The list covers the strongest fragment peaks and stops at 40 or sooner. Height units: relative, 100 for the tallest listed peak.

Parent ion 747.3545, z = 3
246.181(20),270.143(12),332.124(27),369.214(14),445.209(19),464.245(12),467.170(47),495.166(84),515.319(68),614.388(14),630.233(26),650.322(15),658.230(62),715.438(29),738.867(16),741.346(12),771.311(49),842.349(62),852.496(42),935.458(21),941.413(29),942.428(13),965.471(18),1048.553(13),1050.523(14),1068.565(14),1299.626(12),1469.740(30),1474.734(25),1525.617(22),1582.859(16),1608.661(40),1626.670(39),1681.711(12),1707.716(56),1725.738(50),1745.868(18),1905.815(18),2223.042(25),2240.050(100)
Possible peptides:
1) C(+39.99)VDHYIAVC(+57.02)ASEHTVPTAVK [70%]
Observed mass: 2239.042 Da
Ion assignments:
246.181(20) (y2+),270.143(12) (internal PTA),332.124(27) (n/a),369.214(14) (internal VPTA),445.209(19) (n/a),464.245(12) (n/a),467.170(47) (a4+),495.166(84) (b4+),515.319(68) (y5+),614.388(14) (y6+),630.233(26) (a5+),650.322(15) (y12++),658.230(62) (b5+),715.438(29) (y7+),738.867(16) (n/a),741.346(12) (p-H2O+++),771.311(49) (b6+),842.349(62) (b7+),852.496(42) (y8+),935.458(21) (n/a),941.413(29) (b8+),942.428(13) (n/a),965.471(18) (n/a),1048.553(13) (n/a),1050.523(14) (n/a),1068.565(14) (y10+),1299.626(12) (y12+),1469.740(30) (y14+),1474.734(25) (n/a),1525.617(22) (b13+),1582.859(16) (n/a),1608.661(40) (b14-H2O+),1626.670(39) (b14+),1681.711(12) (n/a),1707.716(56) (b15-H2O+),1725.738(50) (b15+),1745.868(18) (n/a),1905.815(18) (b17-H2O+),2223.042(25) (n/a),2240.050(100) (p+)

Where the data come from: The sample originates from Verticillium dahliae JR2. Sample conditions: strain: JR2; material: mycelium; medium: simulated xylem medium; time: 2 days; extract: GFP pull-down eluate. Proteins were digested with trypsin. Acquired on Q Exactive HF. Where isotope peaks gave a fragment's charge, it was converted to its singly charged m/z.